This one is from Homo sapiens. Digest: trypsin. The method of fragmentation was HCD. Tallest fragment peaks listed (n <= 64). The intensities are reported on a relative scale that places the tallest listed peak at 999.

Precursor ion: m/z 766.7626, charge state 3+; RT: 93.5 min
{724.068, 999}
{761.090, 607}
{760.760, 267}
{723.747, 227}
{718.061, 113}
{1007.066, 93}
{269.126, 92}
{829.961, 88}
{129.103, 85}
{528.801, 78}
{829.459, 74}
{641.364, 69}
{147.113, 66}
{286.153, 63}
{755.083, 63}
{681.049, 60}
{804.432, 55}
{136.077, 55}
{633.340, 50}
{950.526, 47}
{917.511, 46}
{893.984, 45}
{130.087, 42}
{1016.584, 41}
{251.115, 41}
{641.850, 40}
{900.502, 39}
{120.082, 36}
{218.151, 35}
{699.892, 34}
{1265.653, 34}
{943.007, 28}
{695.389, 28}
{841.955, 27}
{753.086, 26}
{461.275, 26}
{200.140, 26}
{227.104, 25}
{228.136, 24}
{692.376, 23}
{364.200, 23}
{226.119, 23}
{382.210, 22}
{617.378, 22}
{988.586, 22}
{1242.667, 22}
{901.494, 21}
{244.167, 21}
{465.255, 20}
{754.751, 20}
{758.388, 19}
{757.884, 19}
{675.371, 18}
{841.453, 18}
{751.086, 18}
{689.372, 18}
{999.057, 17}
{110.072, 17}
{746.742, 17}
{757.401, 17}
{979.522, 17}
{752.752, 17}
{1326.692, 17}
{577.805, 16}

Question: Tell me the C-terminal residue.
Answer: The residue is lysine (K).

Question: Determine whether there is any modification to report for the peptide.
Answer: Negative.

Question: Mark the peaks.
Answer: 147.113 is y1 +K; 461.275 is y5; 617.378 is y6 +R; 900.502 is y9 +GPE; 528.801 is y10 2+ +R; 641.850 is y12 2+ +PE; 829.459 is y15 2+ +YLV; 893.984 is y16 2+ +E; 950.526 is y17 2+ +I; 1007.066 is y18 2+ +I; 723.747 is y19 3+ +R; 286.153 is b2 +ER; 641.364 is b5 +IIE; 804.432 is b6 +Y; 917.511 is b7 +L; 1016.584 is b8 +V; 1242.667 is b10 +PE; 699.892 is b11 2+ +R; 841.453 is b14 2+ +GPE; 129.103 is y1-H2O; 130.087 is y1-NH3; 1265.653 is y12-NH3; 633.340 is y12-NH3 2+; 269.126 is b2-NH3; 382.210 is b3-NH3; 988.586 is a8; 760.760 is precursor-H2O 3+; 761.090 is precursor-NH3 3+; 227.104 is internal PE; 228.136 is internal GLG; 136.077 is immonium Y; 829.961 is y15 2+ M+1; 841.955 is b14 2+ M+1

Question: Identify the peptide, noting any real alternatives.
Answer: ERIIEYLVPERGPERGLGSK
Reliability: high
Alternative assignments: none in contention